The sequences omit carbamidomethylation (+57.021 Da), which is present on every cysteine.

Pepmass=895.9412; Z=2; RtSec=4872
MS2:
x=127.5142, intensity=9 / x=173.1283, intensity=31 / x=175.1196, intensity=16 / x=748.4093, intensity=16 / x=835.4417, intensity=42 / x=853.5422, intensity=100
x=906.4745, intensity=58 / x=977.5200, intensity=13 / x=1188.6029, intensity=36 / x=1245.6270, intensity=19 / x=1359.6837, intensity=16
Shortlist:
#1 SLSGSGGGPNAASAQQFVR, 0.90
Calculated monoisotopic mass: 1789.8707 Da | Explained intensity: 69% | Bond coverage: 8 of 18 | Neutral mass: 1789.868 Da | Residues the ladder does not order: S1-S5, P9-N10, A14-V18
Annotation: a2 173.1283, y1 175.1196, y6 748.4093, y7 835.4417, y8 906.4745, y9 977.5200, y11 1188.6029, y12 1245.6270, y14 1359.6837

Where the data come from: Enzymatic digestion was performed using trypsin. The spectra were recorded on Q Exactive.